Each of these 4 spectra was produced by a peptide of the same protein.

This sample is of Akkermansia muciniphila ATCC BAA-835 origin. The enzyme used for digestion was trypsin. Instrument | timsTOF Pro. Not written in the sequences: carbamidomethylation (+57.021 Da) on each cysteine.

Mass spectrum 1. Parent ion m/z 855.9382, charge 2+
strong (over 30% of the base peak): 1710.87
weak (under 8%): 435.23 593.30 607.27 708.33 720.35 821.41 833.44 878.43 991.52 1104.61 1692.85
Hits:
1. AKYDEILGLDGTPYR, 0.99
Fragment ions:
435.23 y3
593.30 y5
607.27 b5
708.33 y6
720.35 b6
821.41 y7
833.44 b7
878.43 y8
991.52 y9
1104.61 y10
1710.87 precursor

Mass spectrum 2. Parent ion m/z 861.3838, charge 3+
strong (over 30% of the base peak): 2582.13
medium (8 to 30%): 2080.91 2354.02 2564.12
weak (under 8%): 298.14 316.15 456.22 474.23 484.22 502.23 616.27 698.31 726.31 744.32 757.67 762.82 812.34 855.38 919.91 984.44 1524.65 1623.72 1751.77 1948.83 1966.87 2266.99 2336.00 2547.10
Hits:
1. EVSWNQSQVEDCSHYVVLCSR, 0.99
Fragment ions:
298.14 b3-H2O
316.15 b3
474.23 a4
484.22 b4-H2O
502.23 b4
616.27 b5
698.31 y11^2
726.31 b6-H2O
744.32 b6
762.82 y12^2
855.38 precursor-H2O^3
919.91 y15^2
1524.65 y12
1623.72 y13
1751.77 y14
1948.83 b16
1966.87 y16
2080.91 y17
2266.99 y18
2336.00 y19-H2O
2354.02 y19
2582.13 precursor

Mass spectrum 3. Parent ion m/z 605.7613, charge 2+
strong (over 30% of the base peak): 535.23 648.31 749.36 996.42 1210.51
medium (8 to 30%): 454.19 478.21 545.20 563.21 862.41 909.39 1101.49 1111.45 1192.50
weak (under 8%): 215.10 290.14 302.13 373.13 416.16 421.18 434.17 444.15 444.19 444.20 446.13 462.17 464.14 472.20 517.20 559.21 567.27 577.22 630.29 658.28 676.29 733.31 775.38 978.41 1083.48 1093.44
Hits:
1. VDSCTIGGMDR, 0.99
Fragment ions:
215.10 b2
290.14 y2
302.13 b3
421.18 y3
434.17 a4
444.15 b4-H2O
462.17 b4
464.14 int. DSCT
478.21 y4
535.23 y5
545.20 b5-H2O
563.21 b5
648.31 y6
658.28 b6-H2O
676.29 b6
733.31 b7
749.36 y7
909.39 y8
978.41 y9-H2O
996.42 y9
1093.44 y10-H2O
1111.45 y10
1210.51 precursor

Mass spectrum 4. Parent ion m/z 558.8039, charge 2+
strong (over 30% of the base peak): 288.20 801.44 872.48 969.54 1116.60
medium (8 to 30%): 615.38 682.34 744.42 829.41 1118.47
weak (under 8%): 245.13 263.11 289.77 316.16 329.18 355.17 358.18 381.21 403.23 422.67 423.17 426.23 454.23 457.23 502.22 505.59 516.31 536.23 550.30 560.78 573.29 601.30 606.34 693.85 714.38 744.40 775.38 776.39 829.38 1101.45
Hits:
1. FPAGEVIDIR, 0.99
Fragment ions:
245.13 b2
288.20 y2
316.16 b3
403.23 y3
454.23 int. PAGEV
457.23 int. EVID
502.22 b5
516.31 y4
550.30 precursor-NH3^2
601.30 b6
615.38 y5
714.38 b7
744.42 y6
801.44 y7
829.41 b8
872.48 y8
969.54 y9
1116.60 precursor

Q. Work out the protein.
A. Nitroreductase (Amuc_2137, B2UPR8).

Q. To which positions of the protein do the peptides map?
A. EVSWNQSQVEDCSHYVVLCSR (67-87), VDSCTIGGMDR (156-166), AKYDEILGLDGTPYR (167-181), FPAGEVIDIR (205-214).

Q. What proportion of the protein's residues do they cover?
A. The protein has 215 residues and they cover 57 of them (27%).